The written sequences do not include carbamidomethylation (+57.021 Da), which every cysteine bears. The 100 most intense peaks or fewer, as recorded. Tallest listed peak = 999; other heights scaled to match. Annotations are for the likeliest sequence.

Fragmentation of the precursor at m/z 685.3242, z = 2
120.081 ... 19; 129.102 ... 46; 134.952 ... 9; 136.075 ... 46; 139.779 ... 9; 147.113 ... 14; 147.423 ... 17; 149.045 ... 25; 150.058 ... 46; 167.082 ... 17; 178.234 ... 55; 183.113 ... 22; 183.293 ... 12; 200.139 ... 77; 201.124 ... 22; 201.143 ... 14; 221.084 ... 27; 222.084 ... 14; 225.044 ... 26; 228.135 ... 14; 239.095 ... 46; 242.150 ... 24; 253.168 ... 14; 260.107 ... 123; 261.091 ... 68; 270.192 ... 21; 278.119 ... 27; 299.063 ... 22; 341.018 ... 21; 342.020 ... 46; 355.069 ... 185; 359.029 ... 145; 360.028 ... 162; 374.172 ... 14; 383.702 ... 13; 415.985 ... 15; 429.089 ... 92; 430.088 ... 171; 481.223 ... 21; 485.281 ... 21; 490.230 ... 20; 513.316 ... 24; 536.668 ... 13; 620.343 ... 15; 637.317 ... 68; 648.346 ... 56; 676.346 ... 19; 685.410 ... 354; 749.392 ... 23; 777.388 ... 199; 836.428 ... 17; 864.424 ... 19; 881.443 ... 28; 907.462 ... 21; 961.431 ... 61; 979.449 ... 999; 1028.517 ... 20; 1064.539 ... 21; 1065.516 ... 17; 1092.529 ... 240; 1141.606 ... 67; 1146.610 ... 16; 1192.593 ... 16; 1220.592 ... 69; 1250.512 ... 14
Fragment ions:
* 136.075 = immonium Y
* 150.058 = y1
* 242.150 = int LQ
* 253.168 = b2-NH3
* 260.107 = y2-H2O
* 261.091 = y2-NH3
* 270.192 = b2
* 278.119 = y2
* 374.172 = y3-NH3
* 481.223 = b8-H2O++
* 485.281 = b4
* 490.230 = b8++
* 648.346 = b5
* 749.392 = a6
* 777.388 = b6
* 836.428 = a7
* 864.424 = b7
* 961.431 = b8-H2O
* 979.449 = b8
* 1064.539 = a9
* 1092.529 = b9
* 1192.593 = a10
* 1220.592 = b10
Interpretation: LRQSYESDLQM [near certain]
Chemical formula: C57H92N16O21S; Monoisotopic mass: 1368.6344 Da; Mass error: -0.4 ppm; Matched intensity: 52%; Cleavage: one end was not made by the enzyme; Order not fixed by the main ion series: L1-R2, Q3-S4

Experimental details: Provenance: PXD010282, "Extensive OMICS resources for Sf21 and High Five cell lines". Species listed for the study: Spodoptera frugiperda and Trichoplusia ni. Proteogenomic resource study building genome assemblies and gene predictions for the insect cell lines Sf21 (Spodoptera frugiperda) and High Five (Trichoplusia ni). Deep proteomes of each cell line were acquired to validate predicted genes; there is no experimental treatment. Sample details: strain: High Five; material: cells; extract: tryptic peptides, high pH reversed-phase prefractionated; method: MaxQuant Andromeda peak list, HCD FTMS. Peptides were produced with trypsin as the protease. Peaks come from MaxQuant's processed lists, in which most multiply charged fragments are given as 1+.